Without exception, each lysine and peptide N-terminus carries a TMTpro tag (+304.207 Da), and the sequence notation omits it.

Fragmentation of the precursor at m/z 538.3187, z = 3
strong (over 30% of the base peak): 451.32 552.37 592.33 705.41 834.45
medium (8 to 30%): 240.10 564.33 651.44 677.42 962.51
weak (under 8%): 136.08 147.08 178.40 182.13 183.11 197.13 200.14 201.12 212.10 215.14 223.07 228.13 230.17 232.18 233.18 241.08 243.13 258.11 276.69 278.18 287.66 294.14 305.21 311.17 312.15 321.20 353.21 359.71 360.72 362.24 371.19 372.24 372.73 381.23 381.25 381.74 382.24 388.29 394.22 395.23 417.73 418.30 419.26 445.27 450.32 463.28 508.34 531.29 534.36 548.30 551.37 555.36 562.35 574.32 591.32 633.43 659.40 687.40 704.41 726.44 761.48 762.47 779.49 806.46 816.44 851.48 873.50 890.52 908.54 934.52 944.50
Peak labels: y1 +K (451.32), y2 +T (552.37), y2++ (276.69), y3 +V (651.44), y4 +Q (779.49), y5 +E (908.54), b1 +G (362.24), b2 +T (463.28), b3 +E (592.33), b4 +I (705.41), b5 +E (834.45), b6 +Q (962.51), y2-H2O (534.36), y3-H2O (633.43), y4-H2O (761.48), y4-NH3 (762.47), y4-H2O++ (381.25), y4-NH3++ (381.74), y5-H2O (890.52), b2-H2O (445.27), b3-H2O (574.32), b4-H2O (687.40), b5-H2O (816.44), b6-H2O (944.50), a3 (564.33), a4 (677.42), a5 (806.46), a6 (934.52), VT-H2O internal (183.11), QV-CO internal (200.14), VT internal (201.12), EI-CO internal (215.14), QV internal (228.13), EQ-H2O internal (240.10), EI internal (243.13), EQ internal (258.11), IEQ internal (371.19), intact tag (305.21)
Likeliest peptide: GTEIEQVTK
Posterior probability: 99%
PTMs: only the fixed ones
Calculated mass: 1611.9329 Da
Precursor mass error: +0.9 ppm
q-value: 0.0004

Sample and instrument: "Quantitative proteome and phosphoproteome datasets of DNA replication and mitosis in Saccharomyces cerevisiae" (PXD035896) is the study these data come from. Species: Saccharomyces cerevisiae. Sample details: strain: W303; material: cells; genotype: wild type; medium: YEPD (yeast extract, peptone, glucose); method: TMT isobaric labelling. The peptides result from digestion with trypsin. Frag. method: HCD.